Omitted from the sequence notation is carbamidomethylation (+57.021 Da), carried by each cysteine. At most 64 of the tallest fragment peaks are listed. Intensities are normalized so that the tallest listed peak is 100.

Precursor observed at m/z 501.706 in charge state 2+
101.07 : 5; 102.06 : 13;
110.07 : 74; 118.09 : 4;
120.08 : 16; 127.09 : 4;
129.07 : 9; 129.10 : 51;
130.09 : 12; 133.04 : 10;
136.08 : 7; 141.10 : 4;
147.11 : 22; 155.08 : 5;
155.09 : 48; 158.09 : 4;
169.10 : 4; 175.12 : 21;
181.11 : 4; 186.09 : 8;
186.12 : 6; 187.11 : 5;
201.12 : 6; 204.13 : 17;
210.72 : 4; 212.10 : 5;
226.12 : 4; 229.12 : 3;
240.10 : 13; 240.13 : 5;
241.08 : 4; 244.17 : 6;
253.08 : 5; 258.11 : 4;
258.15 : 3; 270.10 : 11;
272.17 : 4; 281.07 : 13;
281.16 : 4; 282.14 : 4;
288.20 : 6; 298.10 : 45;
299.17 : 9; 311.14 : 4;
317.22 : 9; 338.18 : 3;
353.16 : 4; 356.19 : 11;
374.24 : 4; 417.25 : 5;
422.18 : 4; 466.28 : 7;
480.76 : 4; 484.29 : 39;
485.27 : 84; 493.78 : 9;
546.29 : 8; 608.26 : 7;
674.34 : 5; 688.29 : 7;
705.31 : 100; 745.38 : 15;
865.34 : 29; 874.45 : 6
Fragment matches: 175.12 [y1], 422.18 [y3], 608.26 [y4], 705.31 [y5], 353.16 [y5++], 865.34 [y6], 298.10 [b2], 158.09 [y1-NH3], 688.29 [y5-NH3], 270.10 [a2], 110.07 [imm(H)], 133.04 [imm(C(cam))]
Call: HCPWSCR (prob. 0.99)
Modifications: only the fixed ones | Calculated monoisotopic mass: 1001.3960 Da | Matched intensity: 36% | From protein: Uncharacterized protein LOC116291117 (LOC116291117, A0A6P8HCD2) | Stretches of unproven order: S5-C6

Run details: Sample source (organism): Actinia fragacea. Sample conditions: extract: SDT buffer protein extract, trypsin digest. Digested with trypsin. MS instrument: Q Exactive HF | fragmentation: HCD.